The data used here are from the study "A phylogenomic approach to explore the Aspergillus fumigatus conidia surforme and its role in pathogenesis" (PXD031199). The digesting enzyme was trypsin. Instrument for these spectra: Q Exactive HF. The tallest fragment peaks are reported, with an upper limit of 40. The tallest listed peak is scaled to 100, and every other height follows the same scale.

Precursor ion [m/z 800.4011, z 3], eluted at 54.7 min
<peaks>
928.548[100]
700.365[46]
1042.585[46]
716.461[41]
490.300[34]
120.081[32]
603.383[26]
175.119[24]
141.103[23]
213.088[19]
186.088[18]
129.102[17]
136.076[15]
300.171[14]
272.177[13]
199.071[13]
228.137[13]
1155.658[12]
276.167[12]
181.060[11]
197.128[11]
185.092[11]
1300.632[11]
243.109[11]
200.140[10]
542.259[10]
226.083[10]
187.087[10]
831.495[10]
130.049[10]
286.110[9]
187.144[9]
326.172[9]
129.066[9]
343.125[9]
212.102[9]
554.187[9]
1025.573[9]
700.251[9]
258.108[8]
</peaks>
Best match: [Acetyl]-SSSGNNGAVGQENINPDIITLTR
Chance of being right: 90%
Modified residues: acetylation on the N-terminus | Chemical formula: C98H163N31O39 | Monoisotopic mass: 2398.1724 Da | Precursor error: +3.8 ppm | Share of listed intensity explained: 65% | Stretches of unproven order: S2-N13, T20-L21
Explained peaks: {"928.548": "y8", "1042.585": "y9", "716.461": "y6", "490.300": "y4", "603.383": "y5", "175.119": "y1", "213.088": "int(PD)", "186.088": "int(GQ)", "199.071": "b2-H2O", "228.137": "int(NI)", "1155.658": "y10", "276.167": "y2", "185.092": "int(PD-CO)", "243.109": "int(NGA)", "200.140": "int(NI-CO)", "831.495": "y7", "130.049": "b1", "326.172": "int(PDI)", "129.066": "int(GA)", "343.125": "b4-H2O", "212.102": "int(NP)", "1025.573": "y9-NH3", "700.251": "b8-NH3", "258.108": "int(QE)"}